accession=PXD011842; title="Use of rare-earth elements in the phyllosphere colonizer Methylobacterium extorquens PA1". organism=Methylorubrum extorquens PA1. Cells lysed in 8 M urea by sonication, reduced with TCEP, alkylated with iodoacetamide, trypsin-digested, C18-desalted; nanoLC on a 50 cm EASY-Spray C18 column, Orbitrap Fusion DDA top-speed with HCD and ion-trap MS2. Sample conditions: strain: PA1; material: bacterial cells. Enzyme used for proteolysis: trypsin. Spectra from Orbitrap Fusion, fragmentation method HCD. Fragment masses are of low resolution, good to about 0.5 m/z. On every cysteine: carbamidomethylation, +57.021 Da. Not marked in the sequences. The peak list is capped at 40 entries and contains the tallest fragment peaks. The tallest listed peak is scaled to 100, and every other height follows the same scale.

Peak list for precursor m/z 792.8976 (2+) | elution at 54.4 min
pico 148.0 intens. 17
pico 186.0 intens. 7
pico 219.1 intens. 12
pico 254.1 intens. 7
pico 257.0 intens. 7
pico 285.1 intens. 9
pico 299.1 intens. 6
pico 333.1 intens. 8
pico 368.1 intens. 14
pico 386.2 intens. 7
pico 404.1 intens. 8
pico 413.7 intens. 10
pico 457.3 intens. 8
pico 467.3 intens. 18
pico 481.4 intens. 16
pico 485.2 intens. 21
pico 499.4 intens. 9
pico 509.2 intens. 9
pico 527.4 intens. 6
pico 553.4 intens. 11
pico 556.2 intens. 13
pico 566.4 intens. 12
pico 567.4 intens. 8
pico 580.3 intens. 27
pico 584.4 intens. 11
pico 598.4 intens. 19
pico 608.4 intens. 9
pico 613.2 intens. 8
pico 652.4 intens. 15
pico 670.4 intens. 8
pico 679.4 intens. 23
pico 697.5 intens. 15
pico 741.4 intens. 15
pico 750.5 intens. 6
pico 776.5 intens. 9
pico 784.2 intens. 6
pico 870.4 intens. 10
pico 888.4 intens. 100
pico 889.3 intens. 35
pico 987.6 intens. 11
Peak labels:
148.0 y1 +E
219.1 y2 +A
333.1 y4 +GG
404.1 y5 +A
888.4 y11
987.6 y12 +V
499.4 b6
598.4 b7 +V
697.5 b8 +V
386.2 y5-H2O
870.4 y11-H2O
481.4 b6-H2O
580.3 b7-H2O
679.4 b8-H2O
776.5 b9-H2O
299.1 a4
784.2 prec-H2O 2+
889.3 y11 iso1
Peptide: VIGGATVVPGGSGEAGGAE (confidence 90%)
Molecular formula: C66H109N19O26; Calculated mass: 1583.7791 Da; Precursor mass error: +1.0 ppm; Explained intensity: 59%; Cleavages seen: 7 of 18; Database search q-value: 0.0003; Measured neutral mass: 1583.781 Da; Stretches of unproven order: V1-T6, P9-E14